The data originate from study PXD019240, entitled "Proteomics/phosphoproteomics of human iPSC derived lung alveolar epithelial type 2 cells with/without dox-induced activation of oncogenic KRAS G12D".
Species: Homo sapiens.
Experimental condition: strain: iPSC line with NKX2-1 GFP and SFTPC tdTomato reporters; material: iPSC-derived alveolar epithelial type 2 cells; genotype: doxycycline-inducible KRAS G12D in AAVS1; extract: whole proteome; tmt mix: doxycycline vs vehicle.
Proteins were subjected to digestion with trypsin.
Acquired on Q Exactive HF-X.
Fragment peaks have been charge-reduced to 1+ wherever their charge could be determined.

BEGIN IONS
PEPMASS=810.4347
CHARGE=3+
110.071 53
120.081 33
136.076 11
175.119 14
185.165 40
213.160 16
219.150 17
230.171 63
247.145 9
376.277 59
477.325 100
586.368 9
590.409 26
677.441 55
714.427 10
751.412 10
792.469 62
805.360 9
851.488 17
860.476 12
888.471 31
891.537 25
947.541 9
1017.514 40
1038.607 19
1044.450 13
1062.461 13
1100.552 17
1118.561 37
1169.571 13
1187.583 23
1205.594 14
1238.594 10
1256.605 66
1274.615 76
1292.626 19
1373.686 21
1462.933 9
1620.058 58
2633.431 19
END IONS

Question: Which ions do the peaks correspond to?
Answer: y1 (376.28) | y2 (477.33) | y3 (590.41) | y4 (677.44) | y5 (792.47) | y6 (891.54) | y7 (1038.61) | b2 (213.16) | b7 (751.41) | b8 (888.47) | b9 (1017.51) | b10 (1118.56) | b11 (1205.59) | b12 (1292.63) | b10-H2O (1100.55) | b11-H2O (1187.58) | b12-H2O (1274.62) | b13-H2O (1373.69) | a2 (185.17) | a8 (860.48) | int(VF-CO) (219.15) | int(VF) (247.15) | imm(H) (110.07) | imm(F) (120.08) | intact tag (230.17)

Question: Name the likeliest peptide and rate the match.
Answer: LVSNHSLHETSSVFVDSLTK(tmt) 0.99

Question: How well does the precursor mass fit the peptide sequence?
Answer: Referenced to the computed m/z of 810.4340, the error is +0.9 ppm.

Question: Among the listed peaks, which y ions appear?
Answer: y1, y2, y3, y4, y5, y6 and y7.

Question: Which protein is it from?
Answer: Filamin-A (FLNA, P21333), residues 2521 to 2540.